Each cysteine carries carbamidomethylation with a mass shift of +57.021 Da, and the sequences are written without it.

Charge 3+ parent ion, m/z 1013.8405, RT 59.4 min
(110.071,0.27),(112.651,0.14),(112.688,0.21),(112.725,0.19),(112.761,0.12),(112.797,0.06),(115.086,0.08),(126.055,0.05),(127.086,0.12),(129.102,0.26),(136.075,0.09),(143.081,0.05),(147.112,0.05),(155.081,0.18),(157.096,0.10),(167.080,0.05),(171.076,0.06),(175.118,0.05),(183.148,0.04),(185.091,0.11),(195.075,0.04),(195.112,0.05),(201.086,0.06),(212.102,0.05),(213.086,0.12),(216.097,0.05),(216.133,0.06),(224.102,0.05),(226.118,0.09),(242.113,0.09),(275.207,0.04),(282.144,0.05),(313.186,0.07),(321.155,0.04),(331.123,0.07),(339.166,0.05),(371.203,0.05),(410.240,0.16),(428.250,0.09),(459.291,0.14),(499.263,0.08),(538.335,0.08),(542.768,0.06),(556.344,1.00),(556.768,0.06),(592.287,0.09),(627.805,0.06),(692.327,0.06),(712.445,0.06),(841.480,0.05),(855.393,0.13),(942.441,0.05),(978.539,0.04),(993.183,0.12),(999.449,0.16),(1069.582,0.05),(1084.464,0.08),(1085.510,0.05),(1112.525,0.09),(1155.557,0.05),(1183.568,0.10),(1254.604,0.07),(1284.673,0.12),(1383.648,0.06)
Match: VDRQPSGDSGLAAETSAISQDLEGVPPSKK
Estimated probability: 99%
Modifications: none | Molecular formula: C127H211N37O49 | Monoisotopic mass: 3038.5156 Da | Mass error: -5.2 ppm | Explained intensity: 61% | Protein: B-cell CLL/lymphoma 7 protein family member A (BCL7A, Q4VC05) | Protein positions: 168-197 | Observed mass: 3038.500 Da
Peak annotations:
556.344 y5+
129.102 y1-H2O+
410.240 int(PPSK)
999.449 b10+
459.291 y4+
855.393 b8+
1284.673 y12+
185.091 int(PS)
157.096 int(GV)
1183.568 b12+
1112.525 b11+
242.113 int(PSG)
592.287 b12++
226.118 int(QP)
538.335 y5-H2O+
115.086 int(AA-CO)
499.263 b4+
1254.604 b13+
313.186 int(PSK)
331.123 int(SQD)
216.133 int(SK)
627.805 b13++
692.327 b14++
1383.648 b14+
201.086 int(AE)
556.768 b11++
147.112 y1+
167.080 int(PS-H2O)
371.203 b3+
216.097 int(SQ)
282.144 int(PPS)
224.102 int(PSG-H2O)
143.081 int(AA)
1069.582 y10+
841.480 y8+
195.112 int(PP)
275.207 y2+

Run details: The sample was obtained from Homo sapiens. Sample conditions: strain: Expi293F; material: purified recombinant PBAF complex bound to acetylated nucleosome; treatment: DSS cross-linking with ADP-BeF3. The protein sample was treated with trypsin for digestion. Setup: Q Exactive, HCD.